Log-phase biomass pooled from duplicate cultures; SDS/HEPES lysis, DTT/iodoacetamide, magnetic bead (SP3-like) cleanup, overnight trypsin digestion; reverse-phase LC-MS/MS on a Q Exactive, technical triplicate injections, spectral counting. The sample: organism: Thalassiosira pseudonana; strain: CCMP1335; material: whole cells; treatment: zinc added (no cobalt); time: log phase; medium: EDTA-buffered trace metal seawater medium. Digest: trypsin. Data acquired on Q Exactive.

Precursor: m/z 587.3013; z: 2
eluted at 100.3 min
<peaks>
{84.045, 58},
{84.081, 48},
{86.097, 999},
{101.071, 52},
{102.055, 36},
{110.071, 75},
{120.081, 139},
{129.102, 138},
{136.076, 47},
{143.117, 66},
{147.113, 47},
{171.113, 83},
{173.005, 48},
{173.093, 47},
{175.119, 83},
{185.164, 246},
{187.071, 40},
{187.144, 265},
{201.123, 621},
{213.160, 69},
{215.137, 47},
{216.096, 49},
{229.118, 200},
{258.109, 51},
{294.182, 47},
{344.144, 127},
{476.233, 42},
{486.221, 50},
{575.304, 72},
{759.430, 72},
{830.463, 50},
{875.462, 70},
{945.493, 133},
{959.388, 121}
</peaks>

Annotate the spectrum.
ion	m/z
immonium E-H2O	84.045
immonium K-NH3	84.081
immonium L/I	86.097
immonium E	102.055
y1-H2O	129.102
int(VA-CO)	143.117
y1	147.113
int(VA)	171.113
int(IV-CO)	185.164
int(DA)	187.071
a2	201.123
int(IV)	213.160
b2	229.118
int(DAA)	258.109
b3	344.144
y4	476.233
b5	486.221
y5	575.304
y7	759.430
y8	830.463
y9	945.493

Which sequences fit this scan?
DLDAAIVAEEK, probability 0.99

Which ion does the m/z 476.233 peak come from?
The peak at m/z 476.233 is assigned to y4, which represents the last 4 residues (AEEK), charge 1+.